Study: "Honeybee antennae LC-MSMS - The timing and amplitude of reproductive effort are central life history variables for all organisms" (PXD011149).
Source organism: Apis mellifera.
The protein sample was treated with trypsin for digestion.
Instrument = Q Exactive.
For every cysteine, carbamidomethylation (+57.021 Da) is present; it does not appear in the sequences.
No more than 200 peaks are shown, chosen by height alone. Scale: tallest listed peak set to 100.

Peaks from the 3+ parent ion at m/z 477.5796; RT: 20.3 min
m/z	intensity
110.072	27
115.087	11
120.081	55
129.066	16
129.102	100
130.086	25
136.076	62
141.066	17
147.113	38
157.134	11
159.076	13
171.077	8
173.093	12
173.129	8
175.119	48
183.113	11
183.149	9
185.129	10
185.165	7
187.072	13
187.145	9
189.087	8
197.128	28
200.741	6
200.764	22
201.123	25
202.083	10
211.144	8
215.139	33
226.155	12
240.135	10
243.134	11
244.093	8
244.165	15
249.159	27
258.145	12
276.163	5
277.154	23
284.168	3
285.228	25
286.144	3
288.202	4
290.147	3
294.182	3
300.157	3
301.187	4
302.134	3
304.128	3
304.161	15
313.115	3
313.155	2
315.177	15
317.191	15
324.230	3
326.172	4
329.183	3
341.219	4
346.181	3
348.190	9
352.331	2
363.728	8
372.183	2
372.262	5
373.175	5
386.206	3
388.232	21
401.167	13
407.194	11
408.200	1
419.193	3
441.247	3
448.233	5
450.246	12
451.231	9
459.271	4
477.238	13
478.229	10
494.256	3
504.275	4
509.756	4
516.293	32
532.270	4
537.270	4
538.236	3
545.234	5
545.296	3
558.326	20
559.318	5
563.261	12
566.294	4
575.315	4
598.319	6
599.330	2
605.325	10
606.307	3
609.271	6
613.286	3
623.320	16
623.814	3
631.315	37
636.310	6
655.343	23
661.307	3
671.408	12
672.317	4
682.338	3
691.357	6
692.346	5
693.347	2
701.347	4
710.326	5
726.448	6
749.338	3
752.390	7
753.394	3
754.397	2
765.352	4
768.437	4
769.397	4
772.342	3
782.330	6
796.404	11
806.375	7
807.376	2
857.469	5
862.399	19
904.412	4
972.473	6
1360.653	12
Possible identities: {"IASGIDSGVDGAAAAR": "99%"}
Modified residues: none | Monoisotopic mass: 1429.7161 Da | Mass error: +0.6 ppm | Species: Apis mellifera | Residues the ladder does not order: I1-A2, S3-G4, I5-G8
Assigned peaks: 175.119 = y1; 317.191 = y3; 388.232 = y4; 459.271 = y5; 516.293 = y6; 631.315 = y7; 185.129 = b2; 329.183 = b4; 701.347 = b8; 972.473 = b11; 769.397 = y9-H2O; 157.134 = a2; 244.165 = a3; 301.187 = a4